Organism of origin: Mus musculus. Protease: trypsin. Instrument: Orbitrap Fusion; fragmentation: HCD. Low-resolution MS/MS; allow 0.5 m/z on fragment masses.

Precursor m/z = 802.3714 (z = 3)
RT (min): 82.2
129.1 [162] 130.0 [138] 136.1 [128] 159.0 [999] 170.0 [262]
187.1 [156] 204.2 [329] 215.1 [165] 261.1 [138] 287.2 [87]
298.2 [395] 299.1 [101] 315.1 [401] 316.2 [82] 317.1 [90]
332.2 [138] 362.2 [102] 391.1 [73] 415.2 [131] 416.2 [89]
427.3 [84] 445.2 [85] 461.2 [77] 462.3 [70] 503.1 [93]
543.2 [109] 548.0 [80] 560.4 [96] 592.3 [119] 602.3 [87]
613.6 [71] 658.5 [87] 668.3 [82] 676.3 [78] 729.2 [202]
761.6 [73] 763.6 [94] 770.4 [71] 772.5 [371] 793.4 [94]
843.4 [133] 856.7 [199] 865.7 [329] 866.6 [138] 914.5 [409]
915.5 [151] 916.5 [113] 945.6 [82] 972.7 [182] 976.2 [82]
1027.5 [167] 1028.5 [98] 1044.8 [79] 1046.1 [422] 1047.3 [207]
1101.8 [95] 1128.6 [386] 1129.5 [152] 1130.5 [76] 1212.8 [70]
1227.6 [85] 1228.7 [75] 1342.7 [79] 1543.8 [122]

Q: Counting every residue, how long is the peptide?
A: Residues: 21.

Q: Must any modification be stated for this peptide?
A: No, none.

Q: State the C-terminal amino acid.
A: Lysine (K).

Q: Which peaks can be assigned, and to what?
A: 204.2 (y2 +GK); 261.1 (y3 +G); 332.2 (y4 +A); 461.2 (y5 +E); 592.3 (y6 +M); 843.4 (y8 +NH); 914.5 (y9 +A); 1027.5 (y10 +L); 1128.6 (y11 +T); 1227.6 (y12 +V); 1342.7 (y13 +D); 1543.8 (y15 +SN); 772.5 (y15(2+)); 865.7 (y16(2+) +W); 972.7 (y18(2+) +DV); 1046.1 (y19(2+) +F); 315.1 (b2 +WQ); 462.3 (b3 +F); 676.3 (b5 +DV); 1101.8 (b19(2+)); 129.1 (y1-H2O); 187.1 (y2-NH3); 763.6 (y15-H2O(2+)); 298.2 (b2-NH3); 445.2 (b3-NH3); 287.2 (a2); 729.2 (y7 or y14(2+)); 159.0 (imm(W)); 915.5 (y9 M+1); 1028.5 (y10 M+1); 1129.5 (y11 M+1); 1228.7 (y12 M+1)

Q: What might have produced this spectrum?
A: WQFDVWSNDVTLANHMEAGGK
Match confidence: 99%

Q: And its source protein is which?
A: Adenylate cyclase type 5 (Adcy5, P84309), residues 581 to 601.

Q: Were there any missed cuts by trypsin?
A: No, none.